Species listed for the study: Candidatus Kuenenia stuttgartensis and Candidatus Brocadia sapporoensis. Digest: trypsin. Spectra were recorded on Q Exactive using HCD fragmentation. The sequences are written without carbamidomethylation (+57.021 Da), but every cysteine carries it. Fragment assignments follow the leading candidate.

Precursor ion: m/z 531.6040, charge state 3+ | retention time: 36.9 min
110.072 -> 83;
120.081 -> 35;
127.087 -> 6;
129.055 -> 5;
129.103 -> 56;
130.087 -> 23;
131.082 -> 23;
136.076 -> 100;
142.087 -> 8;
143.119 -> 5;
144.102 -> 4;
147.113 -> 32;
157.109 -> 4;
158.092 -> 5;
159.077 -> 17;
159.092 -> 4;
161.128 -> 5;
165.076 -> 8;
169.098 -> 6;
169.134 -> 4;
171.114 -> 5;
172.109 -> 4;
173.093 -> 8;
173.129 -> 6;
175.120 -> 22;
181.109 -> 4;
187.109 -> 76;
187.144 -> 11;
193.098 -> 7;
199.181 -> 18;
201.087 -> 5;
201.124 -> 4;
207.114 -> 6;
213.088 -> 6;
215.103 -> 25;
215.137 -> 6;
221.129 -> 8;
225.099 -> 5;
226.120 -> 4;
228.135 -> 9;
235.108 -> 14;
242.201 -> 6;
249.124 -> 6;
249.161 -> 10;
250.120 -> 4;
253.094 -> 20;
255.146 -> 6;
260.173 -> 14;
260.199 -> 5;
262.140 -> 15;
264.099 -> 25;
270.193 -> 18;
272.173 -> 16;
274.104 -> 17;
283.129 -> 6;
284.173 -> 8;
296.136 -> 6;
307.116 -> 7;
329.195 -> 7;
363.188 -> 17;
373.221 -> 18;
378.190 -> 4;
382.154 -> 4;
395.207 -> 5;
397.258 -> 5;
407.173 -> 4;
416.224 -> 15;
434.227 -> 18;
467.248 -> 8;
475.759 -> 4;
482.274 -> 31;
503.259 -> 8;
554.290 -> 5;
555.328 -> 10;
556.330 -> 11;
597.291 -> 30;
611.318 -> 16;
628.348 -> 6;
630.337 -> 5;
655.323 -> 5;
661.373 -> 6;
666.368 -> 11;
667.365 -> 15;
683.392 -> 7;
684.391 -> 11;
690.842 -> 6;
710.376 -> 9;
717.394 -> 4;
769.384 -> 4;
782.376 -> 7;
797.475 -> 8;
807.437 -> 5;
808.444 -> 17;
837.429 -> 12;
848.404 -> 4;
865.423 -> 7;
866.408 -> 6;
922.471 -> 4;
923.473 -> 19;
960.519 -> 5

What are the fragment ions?
y1 147.113
y2 262.140
y3 363.188
y4 434.227
y5 597.291
y6 710.376
b2 270.193
b4 482.274
b5 611.318
b7 782.376
y1-H2O 129.103
y1-NH3 130.087
y3-H2O++ 173.093
b2-NH3++ 127.087
b3-H2O++ 175.120
b8-H2O 865.423
b8-NH3 866.408
a2 242.201
imm(Y) 136.076

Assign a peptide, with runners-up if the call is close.
RLPDENGTIYATDK
Confidence in the match: 99%